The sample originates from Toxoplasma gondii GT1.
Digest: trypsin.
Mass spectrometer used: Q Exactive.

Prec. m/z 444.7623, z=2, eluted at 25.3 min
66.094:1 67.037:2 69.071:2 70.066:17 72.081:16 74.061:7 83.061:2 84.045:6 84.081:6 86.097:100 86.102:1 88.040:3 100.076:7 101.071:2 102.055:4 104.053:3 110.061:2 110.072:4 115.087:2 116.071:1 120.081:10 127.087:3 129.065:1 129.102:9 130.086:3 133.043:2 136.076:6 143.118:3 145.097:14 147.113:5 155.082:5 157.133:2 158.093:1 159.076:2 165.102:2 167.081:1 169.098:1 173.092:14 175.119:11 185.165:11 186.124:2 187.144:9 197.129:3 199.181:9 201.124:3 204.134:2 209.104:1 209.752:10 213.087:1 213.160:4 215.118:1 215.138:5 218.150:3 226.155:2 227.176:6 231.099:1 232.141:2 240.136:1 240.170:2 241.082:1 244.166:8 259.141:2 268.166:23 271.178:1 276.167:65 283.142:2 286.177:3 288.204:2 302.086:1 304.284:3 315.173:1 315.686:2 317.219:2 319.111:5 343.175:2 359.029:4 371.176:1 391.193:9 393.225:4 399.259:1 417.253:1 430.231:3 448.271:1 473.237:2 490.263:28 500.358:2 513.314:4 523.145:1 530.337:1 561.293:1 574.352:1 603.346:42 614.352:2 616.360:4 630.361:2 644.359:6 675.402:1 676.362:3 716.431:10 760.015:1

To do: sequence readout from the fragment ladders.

At charge 2+, a precursor m/z of 444.7623 gives a neutral mass of 887.510 Da.

With water plus a proton (19.018) as the starting point, the y ladder from the C-terminus reads:
y1 175.119: +156.101 = R
y2 276.167: +101.048 = T
y3 391.193: +115.026 = D
y4 490.263: +99.070 = V
y5 603.346: +113.083 = L/I
y6 716.431: +113.085 = L/I
From the last y ion up to MH+: 172.09 = a gap that could be A + T

Stepping through the b ions from the N-terminus, beginning from a proton (1.007):
b2 173.092: +172.085 = a gap that could be A + T
b3 286.177: +113.085 = L/I
b4 399.259: +113.082 = L/I

Together the steps give [gap 172.085]LLVDTR, with each open stretch written as its mass. Leu and Ile weigh the same, so both are written L.

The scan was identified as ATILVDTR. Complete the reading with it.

The gap of 172.085 is AT, calculated 172.085.
Peptide mass: 887.508 Da (calculated).

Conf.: confident, 99%
Identified fragments: 72.081 (imm. V) | 74.061 (imm. T) | 86.097 (imm. L/I) | 88.040 (imm. D) | 145.097 (a2) | 155.082 (b2-H2O) | 158.093 (y1-NH3) | 173.092 (b2) | 175.119 (y1) | 185.165 (LV-CO internal) | 187.144 (TI-CO internal) | 197.129 (TI-H2O internal) | 199.181 (IL-CO internal) | 213.160 (LV internal) | 215.138 (TI internal) | 227.176 (IL internal) | 259.141 (y2-NH3) | 268.166 (b3-H2O) | 276.167 (y2) | 286.177 (b3) | 391.193 (y3) | 399.259 (b4) | 473.237 (y4-NH3) | 490.263 (y4) | 603.346 (y5) | 716.431 (y6)